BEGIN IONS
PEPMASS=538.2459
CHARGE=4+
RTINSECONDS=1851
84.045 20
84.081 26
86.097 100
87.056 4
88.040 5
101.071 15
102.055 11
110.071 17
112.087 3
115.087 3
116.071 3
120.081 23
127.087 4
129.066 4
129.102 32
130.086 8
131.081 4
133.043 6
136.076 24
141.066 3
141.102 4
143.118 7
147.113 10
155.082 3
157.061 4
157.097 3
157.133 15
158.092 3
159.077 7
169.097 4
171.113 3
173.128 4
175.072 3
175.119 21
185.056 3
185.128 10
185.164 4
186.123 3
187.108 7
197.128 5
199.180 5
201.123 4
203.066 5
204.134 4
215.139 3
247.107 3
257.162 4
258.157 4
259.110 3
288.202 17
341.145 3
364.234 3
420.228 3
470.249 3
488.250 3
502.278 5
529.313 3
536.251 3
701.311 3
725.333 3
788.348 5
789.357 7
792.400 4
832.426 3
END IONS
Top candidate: LLHMAGVTDC[+57.0215]YTSAC[+57.0215]GHTR - strong, 90%
Modified residues: carbamidomethylation on C10 and carbamidomethylation on C15
Molecular formula: C88H140N28O29S3
Theoretical neutral mass: 2148.9503 Da
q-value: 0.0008
Protein match: Small ribosomal subunit protein uS5 (PTTT1_LOCUS50395, A0A8J9TYP1)
Organism: Phaeodactylum tricornutum
Observed mass: 2148.954 Da
Order taken from the database: L1-H3, M4-T12, A14-C15, G16-T18
Interpreted peaks:
m/z 175.119: y1
m/z 470.249: y4
m/z 701.311: y6
m/z 788.348: y7
m/z 364.234: b3
m/z 725.333: b13(2+)
m/z 158.092: y1-NH3
m/z 258.157: y2-H2O
m/z 199.180: a2
m/z 86.097: imm. L/I
m/z 88.040: imm. D
m/z 110.071: imm. H
m/z 112.087: imm. R-NH3
m/z 133.043: imm. C(cam)
m/z 136.076: imm. Y

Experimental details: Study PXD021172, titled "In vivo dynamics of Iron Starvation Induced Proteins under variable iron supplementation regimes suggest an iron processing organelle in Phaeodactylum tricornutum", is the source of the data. The material is from Phaeodactylum tricornutum. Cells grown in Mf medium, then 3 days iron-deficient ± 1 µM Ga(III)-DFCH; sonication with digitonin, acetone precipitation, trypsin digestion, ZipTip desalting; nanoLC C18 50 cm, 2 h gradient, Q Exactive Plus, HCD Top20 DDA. Experimental condition: material: cells. Enzymatic digestion was performed using trypsin. Data were collected on Q Exactive Plus.